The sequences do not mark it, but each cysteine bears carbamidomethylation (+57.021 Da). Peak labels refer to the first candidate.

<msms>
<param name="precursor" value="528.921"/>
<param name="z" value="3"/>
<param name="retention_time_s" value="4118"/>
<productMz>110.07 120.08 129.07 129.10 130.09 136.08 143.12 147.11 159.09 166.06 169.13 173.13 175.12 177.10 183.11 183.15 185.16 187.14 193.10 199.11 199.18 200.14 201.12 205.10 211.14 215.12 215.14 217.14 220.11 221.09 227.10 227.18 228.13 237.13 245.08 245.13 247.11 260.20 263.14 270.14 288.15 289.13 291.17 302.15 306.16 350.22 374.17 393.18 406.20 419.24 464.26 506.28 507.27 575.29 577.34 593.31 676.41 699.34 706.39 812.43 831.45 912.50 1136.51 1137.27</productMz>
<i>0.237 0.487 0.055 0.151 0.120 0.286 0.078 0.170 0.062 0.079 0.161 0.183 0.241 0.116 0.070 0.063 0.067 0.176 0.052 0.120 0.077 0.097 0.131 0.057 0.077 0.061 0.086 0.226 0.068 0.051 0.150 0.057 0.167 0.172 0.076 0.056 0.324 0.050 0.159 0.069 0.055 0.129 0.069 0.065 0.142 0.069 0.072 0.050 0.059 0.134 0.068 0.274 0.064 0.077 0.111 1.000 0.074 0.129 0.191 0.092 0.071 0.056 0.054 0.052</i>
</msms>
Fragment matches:
mz,ion
175.12,y(1)
306.16,y(2)
419.24,y(3)
506.28,y(4)
593.31,y(5)
706.39,y(6)
1136.51,y(10)
245.13,b(2)
302.15,b(3)
289.13,y(2)-17
575.29,y(5)-18
288.15,y(5)-18^2
217.14,a(2)
120.08,immonium F
Top candidate: IMGFADDEISSIMR, 99%
PTMs: none | Chemical formula: C67H109N17O23S2 | Calculated monoisotopic mass: 1583.7324 Da | Share of listed intensity explained: 38% | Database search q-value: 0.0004 | Observed mass: 1583.741 Da | Order taken from the database: I1-M2, A5-E8

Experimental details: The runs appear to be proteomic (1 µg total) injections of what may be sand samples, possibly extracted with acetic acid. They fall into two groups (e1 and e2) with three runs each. Cleavage enzyme: trypsin. Fragmented by HCD.